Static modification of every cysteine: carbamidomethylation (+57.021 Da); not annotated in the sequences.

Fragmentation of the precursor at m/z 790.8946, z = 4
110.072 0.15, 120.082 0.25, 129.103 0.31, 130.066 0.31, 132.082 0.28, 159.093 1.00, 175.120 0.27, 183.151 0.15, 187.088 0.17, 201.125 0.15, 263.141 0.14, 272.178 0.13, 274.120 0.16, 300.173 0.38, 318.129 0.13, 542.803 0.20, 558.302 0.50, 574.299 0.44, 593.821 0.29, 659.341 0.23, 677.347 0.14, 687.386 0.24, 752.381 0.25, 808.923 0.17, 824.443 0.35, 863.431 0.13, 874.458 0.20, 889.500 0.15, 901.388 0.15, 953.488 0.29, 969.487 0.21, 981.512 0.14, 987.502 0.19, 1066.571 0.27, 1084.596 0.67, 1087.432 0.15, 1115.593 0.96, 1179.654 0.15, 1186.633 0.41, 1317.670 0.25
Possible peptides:
1. WSGSHQFEQLSGSILWMAPEVIRMQDK | probable
Elemental formula: C141H214N38O41S2
Intensity explained: 54%
Protein's organism: Homo sapiens
Observed mass: 3159.549 Da
Residues the ladder does not order: W1-S2, G3-I14, P19-E20, V21-I22, R23-K27
Ion assignments: 159.093 (immonium W); 1115.593 (y9); 558.302 (y9++); 1186.633 (y10); 300.173 (LW internal); 129.103 (y1-H2O); 593.821 (y10++); 1317.670 (y11); 120.082 (immonium F); 752.381 (y12++); 659.341 (y11++); 808.923 (y13++); 274.120 (b2); 110.072 (immonium H); 889.500 (y7); 201.125 (LS internal); 677.347 (y5); 272.178 (LW-CO internal); 318.129 (WM internal)

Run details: The biological source of the sample is Homo sapiens. For digestion, trypsin was used. Fragmented using HCD.